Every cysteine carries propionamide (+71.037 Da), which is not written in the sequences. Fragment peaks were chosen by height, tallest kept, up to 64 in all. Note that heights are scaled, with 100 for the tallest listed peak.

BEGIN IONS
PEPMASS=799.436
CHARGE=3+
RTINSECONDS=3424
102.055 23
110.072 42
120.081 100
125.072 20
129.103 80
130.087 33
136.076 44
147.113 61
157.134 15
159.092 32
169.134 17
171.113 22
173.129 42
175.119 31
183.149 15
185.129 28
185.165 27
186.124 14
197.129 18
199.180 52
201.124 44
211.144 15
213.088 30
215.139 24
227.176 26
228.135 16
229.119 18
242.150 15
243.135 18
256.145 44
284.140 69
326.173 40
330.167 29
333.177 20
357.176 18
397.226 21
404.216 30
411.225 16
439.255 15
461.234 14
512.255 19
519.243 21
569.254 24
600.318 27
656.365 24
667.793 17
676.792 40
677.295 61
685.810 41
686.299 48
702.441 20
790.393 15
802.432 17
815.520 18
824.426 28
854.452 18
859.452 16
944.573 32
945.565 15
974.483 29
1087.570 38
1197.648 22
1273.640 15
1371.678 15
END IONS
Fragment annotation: 147.113 y1 +K, 702.441 y6, 815.520 y7 +I, 944.573 y8 +E, 201.124 b2 +SI, 330.167 b3 +E, 656.365 b6 +INV, 129.103 y1-H2O, 130.087 y1-NH3, 173.129 a2, 102.055 imm E
Peptide candidates: {"SIEINVPDIGADEVEITEILVK": "90%"}
Formula: C106H178N24O38
Bond coverage: 7 of 21
Neutral mass: 2395.286 Da
Stretches of unproven order: S1-I2, I4-V6, P7-V14, T17-V21

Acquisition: Proteins were subjected to digestion with trypsin. Spectra were acquired on Q Exactive.